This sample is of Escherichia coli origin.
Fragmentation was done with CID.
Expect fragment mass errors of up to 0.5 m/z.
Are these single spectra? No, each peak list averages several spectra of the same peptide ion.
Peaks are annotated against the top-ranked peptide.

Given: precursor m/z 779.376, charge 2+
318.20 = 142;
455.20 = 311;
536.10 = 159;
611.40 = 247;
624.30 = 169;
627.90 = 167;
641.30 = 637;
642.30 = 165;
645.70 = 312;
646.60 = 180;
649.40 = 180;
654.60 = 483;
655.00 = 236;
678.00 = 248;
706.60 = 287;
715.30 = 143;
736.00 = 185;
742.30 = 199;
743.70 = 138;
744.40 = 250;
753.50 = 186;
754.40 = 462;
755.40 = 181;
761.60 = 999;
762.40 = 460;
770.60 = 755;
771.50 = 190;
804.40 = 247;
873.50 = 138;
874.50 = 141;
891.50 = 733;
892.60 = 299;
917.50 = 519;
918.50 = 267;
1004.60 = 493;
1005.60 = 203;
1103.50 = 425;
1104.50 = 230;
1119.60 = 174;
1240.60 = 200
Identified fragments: 318.20: y3, 455.20: y4, 536.10: b5-H2O, 624.30: y5-NH3, 641.30: y5, 642.30: y5 isotope, 649.40: b6-H2O, 654.60: y11++, 678.00: b11++, 736.00: y12++, 754.40: y6, 755.40: y6 isotope, 770.60: prec-H2O++, 804.40: b7, 873.50: y7-H2O, 874.50: y7-NH3, 891.50: y7, 892.60: y7 isotope, 917.50: b8, 918.50: b8 isotope, 1004.60: y8, 1005.60: y8 isotope, 1103.50: b9, 1104.50: b9 isotope, 1119.60: y9, 1240.60: b10
Rank 1: SYSTDIHLWHNGK, high
Bonds covered: 10 of 12
Protein: N-acetylneuraminate epimerase (nanM, P39371)
Taxon: Escherichia coli